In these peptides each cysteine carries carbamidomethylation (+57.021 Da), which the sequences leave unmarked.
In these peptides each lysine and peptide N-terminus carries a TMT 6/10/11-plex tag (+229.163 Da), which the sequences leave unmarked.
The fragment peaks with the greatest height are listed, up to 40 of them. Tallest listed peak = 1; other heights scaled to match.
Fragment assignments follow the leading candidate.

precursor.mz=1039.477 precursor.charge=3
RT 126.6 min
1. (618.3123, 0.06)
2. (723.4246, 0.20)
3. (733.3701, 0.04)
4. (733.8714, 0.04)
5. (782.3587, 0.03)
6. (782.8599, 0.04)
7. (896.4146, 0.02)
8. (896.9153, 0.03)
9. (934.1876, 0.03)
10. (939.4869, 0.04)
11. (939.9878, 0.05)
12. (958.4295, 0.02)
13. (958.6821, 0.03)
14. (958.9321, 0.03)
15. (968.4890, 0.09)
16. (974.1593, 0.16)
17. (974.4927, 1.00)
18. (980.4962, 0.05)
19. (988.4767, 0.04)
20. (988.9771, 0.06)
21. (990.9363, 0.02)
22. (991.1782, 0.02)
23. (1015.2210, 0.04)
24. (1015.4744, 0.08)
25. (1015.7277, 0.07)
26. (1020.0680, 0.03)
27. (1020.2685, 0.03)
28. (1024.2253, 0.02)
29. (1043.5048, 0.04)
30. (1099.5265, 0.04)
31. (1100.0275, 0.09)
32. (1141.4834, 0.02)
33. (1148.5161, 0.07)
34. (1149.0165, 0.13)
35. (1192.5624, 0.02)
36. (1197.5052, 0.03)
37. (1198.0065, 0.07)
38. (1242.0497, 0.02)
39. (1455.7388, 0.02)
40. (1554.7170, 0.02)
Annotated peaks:
723.42: y4
782.36: y10 2+
896.41: y12 2+
988.48: y14 2+
618.31: b3
1141.48: b7
1197.51: b17 2+
733.37: y10-H3PO4 2+
939.49: y14-H3PO4 2+
1043.50: b7-H3PO4
1455.74: b11-H3PO4
1148.52: b17-H3PO4 2+
733.87: y10-H3PO4 2+ M+1
782.86: y10 2+ M+1
896.92: y12 2+ M+1
939.99: y14-H3PO4 2+ M+1
988.98: y14 2+ M+1
1149.02: b17-H3PO4 2+ M+1
1198.01: b17 2+ M+1
Best candidate: ICDQIS[Phospho]DAILDS[Phospho]CLREDPYSK
Assignment confidence: highly likely, 90%
Modifications: phosphorylation on S6 and phosphorylation on S12; Formula: C120[13C]8H210N30[15N]2O49P2S2; Theoretical neutral mass: 3115.4050 Da; Share of listed intensity explained: 35%; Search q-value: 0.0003; Protein match: S-adenosylmethionine synthase (PF3D7_0922200, Q7K6A4); Taxon: Plasmodium falciparum; Measured neutral mass: 3115.409 Da; Residues whose order the peaks leave open: I1-D3, Q4-D7, A8-I9, L10-D11, S12-D17, P18-K21

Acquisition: The sample was sourced from Plasmodium falciparum 3D7. Sample conditions: strain: 3D7 DiCre PP7-HA:loxP; material: schizonts (saponin-lysed parasite pellet); medium: RPMI 1640 with Albumax II in human erythrocytes; extract: SMOAC phosphopeptide enrichment, basic reversed-phase fractionation; tmt channels: vehicle (DMSO) vs rapamycin-induced PP7 disruption, 5 each; fraction: fraction 4. The digestion used trypsin. Fragment spectra were generated by CID and measured on Orbitrap Eclipse.